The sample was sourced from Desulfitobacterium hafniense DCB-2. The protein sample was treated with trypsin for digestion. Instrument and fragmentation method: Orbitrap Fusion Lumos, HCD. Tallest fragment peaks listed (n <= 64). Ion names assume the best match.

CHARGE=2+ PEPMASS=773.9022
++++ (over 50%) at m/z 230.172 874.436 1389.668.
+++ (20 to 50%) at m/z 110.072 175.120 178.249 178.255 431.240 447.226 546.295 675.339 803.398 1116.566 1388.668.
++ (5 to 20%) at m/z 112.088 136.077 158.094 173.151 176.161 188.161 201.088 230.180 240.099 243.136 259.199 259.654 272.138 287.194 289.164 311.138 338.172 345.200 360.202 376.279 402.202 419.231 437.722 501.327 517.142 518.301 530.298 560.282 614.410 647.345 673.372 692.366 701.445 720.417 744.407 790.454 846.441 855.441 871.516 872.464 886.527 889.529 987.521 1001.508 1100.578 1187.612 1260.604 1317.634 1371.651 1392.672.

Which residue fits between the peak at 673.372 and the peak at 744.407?
The separation is 71.035, consistent with alanine (A) at residue mass 71.037.

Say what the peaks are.
175.120 y1 +R | 289.164 y3 +GG | 360.202 y4 +A | 431.240 y5 +A | 560.282 y6 +E | 673.372 y7 +I | 744.407 y8 +A | 872.464 y9 +Q | 1001.508 y10 +E | 1100.578 y11 +V | 1260.604 y12 +C(+57.02) | 287.194 b1 +(+229.16)-G | 447.226 b2 +C(+57.02) | 546.295 b3 +V | 675.339 b4 +E | 803.398 b5 +Q | 874.436 b6 +A | 987.521 b7 +I | 1116.566 b8 +E | 1187.612 b9 +A | 158.094 y1-NH3 | 272.138 y3-NH3 | 855.441 y9-NH3 | 259.199 a1 | 419.231 a2 | 518.301 a3 | 647.345 a4 | 846.441 a6 | 201.088 EA internal | 243.136 IE internal | 112.088 immonium R-NH3 | 230.172 cleaved tag

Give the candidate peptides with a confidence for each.
(+229.16)-GC(+57.02)VEQAIEAAGGR (99%)